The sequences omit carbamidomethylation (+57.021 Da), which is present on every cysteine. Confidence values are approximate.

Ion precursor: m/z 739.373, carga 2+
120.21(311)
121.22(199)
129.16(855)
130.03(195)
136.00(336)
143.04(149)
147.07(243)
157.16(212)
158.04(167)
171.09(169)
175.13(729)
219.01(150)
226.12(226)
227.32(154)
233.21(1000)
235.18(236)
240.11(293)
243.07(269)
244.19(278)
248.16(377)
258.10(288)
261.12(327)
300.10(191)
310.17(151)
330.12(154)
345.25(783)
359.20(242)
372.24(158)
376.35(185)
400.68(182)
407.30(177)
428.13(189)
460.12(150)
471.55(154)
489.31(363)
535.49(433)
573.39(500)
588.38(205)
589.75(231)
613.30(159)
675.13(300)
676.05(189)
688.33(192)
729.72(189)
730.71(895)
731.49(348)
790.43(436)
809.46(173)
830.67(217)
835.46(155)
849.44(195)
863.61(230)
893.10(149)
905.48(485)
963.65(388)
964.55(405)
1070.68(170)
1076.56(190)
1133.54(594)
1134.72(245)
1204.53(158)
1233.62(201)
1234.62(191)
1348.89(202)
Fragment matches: 175.13 (y1), 345.25 (y3), 460.12 (y4), 573.39 (y5), 688.33 (y6), 790.43 (b7), 905.48 (b8), 1133.54 (b10), 1204.53 (b11), 157.16 (y1-H2O), 129.16 (a1), 730.71 (prec-H2O++), 120.21 (immonium F), 1134.72 (b10 iso1)
Leading candidate: RFNGSLDDLDAVR
Chance of being right: 99%
Calculated mass: 1476.7321 Da; Share of listed intensity explained: 35%; Backbone bonds with an ion: 6 of 12; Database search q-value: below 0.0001; From protein: Indole-3-glycerol phosphate synthase (trpC, A0QX95); Position in protein: 97-109; Taxon: Mycolicibacterium smegmatis; Residues whose order the peaks leave open: R1-D7

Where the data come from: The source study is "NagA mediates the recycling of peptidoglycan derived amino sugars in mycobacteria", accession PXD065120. The sample originates from Mycolicibacterium smegmatis. Sample details: material: whole cells; medium: Middlebrook 7H9; time: mid-exponential phase (OD600 0.8); genotype: nagA deletion mutant. Digest: trypsin. Instrument for these spectra: Orbitrap Fusion. Fragment masses are of low resolution, good to about 0.5 m/z.